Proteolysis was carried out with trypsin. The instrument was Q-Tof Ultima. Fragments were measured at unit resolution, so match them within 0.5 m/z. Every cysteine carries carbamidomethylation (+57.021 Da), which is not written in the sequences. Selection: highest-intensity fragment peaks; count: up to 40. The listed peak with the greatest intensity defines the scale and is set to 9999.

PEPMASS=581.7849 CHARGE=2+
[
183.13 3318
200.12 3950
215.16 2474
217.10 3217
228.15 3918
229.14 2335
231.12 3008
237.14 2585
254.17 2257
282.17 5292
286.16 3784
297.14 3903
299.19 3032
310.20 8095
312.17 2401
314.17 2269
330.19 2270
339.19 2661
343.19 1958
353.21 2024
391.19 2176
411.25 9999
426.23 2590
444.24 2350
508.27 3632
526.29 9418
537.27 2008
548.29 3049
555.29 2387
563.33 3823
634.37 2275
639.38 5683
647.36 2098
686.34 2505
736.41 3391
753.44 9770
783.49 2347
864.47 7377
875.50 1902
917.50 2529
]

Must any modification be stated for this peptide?
Yes, modified as follows: cyclisation to pyroglutamate on the N-terminus.

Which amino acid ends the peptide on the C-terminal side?
That is lysine (K).

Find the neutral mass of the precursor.
Taking the proton mass 1.00728 off the m/z and then multiplying by 2 gives 1161.555 Da.

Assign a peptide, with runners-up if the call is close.
[Gln->pyro-Glu]-QVAQNLDTYK
Conf.: 0.99

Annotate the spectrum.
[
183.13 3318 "a2"
200.12 3950 "unknown"
215.16 2474 "unknown"
217.10 3217 "unknown"
228.15 3918 "unknown"
229.14 2335 "unknown"
231.12 3008 "unknown"
237.14 2585 "unknown"
254.17 2257 "a3"
282.17 5292 "b3"
286.16 3784 "unknown"
297.14 3903 "unknown"
299.19 3032 "unknown"
310.20 8095 "y2"
312.17 2401 "unknown"
314.17 2269 "unknown"
330.19 2270 "unknown"
339.19 2661 "unknown"
343.19 1958 "unknown"
353.21 2024 "unknown"
391.19 2176 "unknown"
411.25 9999 "y3"
426.23 2590 "unknown"
444.24 2350 "unknown"
508.27 3632 "unknown"
526.29 9418 "y4"
537.27 2008 "unknown"
548.29 3049 "unknown"
555.29 2387 "unknown"
563.33 3823 "unknown"
634.37 2275 "unknown"
639.38 5683 "y5"
647.36 2098 "unknown"
686.34 2505 "unknown"
736.41 3391 "unknown"
753.44 9770 "y6"
783.49 2347 "unknown"
864.47 7377 "unknown"
875.50 1902 "unknown"
917.50 2529 "unknown"
]

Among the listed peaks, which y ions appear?
y2, y3, y4, y5 and y6.

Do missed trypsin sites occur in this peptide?
No, none.

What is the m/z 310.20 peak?
mz=310.20; ion=y2; description=the last 2 residues (YK), charge 1+

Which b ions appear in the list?
b3.